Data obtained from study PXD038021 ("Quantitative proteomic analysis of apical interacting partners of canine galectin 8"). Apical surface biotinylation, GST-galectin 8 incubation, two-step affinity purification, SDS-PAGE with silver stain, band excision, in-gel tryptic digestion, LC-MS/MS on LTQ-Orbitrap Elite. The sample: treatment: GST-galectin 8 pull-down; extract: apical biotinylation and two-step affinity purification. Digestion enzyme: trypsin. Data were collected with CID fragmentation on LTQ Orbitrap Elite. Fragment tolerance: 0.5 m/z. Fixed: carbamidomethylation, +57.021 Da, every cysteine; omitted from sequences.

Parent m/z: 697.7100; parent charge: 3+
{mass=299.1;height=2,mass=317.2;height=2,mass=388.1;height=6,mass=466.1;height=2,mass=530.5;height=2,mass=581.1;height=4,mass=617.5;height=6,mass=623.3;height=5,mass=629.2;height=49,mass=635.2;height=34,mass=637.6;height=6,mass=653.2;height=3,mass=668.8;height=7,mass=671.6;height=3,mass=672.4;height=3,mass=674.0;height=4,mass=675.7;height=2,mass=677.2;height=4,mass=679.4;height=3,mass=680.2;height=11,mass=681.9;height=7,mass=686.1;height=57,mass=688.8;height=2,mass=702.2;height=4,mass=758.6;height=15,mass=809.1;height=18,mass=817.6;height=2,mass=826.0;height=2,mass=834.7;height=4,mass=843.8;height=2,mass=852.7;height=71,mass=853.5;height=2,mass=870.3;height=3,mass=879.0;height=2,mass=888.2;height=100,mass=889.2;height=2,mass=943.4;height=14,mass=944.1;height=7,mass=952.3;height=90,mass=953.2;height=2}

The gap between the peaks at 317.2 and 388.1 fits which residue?
Difference 70.9, in line with alanine (A) (residue mass 71.0).

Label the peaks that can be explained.
817.6 [y7] | 530.5 [y9 2+] | 637.6 [y11 2+] | 758.6 [y13 2+] | 809.1 [y14 2+] | 852.7 [y15 2+] | 888.2 [y16 2+] | 952.3 [y17 2+] | 635.2 [y17 3+] | 317.2 [b3] | 388.1 [b4] | 299.1 [b3-H2O] | 943.4 [y17-H2O 2+ or y17-NH3 2+]

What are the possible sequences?
STQASTLELTEISKENVLK (firm, 99%)

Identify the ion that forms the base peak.
m/z 888.2 is labelled y16 2+, which refers to the last 16 residues (ASTLELTEISKENVLK), charge 2+.